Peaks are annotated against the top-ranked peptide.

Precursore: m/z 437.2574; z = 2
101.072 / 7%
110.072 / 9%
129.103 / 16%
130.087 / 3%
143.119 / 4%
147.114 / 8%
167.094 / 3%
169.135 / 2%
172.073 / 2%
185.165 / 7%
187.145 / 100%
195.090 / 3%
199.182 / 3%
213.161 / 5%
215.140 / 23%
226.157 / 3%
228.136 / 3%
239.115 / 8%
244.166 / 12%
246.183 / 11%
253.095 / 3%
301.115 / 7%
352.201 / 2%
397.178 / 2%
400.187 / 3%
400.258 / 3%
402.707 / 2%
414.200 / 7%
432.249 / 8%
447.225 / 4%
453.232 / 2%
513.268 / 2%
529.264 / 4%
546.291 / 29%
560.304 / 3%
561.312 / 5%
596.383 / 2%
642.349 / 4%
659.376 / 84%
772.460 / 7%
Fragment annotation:
y1 +K: 147.114
y2 +V: 246.183
y4 +GE: 432.249
y5 +N: 546.291
y6 +L: 659.376
y7 +L: 772.460
b2 +TL: 215.140
y1-H2O: 129.103
y1-NH3: 130.087
y5-NH3: 529.264
y6-NH3: 642.349
a2: 187.145
internal-NG: 172.073
internal-LN: 228.136
internal-NGE: 301.115
internal-NGEV: 400.187
internal-LNGE: 414.200
Candidate sequences: {"TLLNGEVK": 0.99}
PTMs: none
Formula: C38H68N10O13
Cleavages seen: 6 of 7
Neutral mass: 872.500 Da
Order not shown by the fragments: G5-E6

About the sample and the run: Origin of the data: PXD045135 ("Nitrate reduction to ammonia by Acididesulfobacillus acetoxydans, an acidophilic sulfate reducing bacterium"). Taxon: Acididesulfobacillus acetoxydans. The digestion used trypsin. Acquisition: HCD on Orbitrap Exploris 480.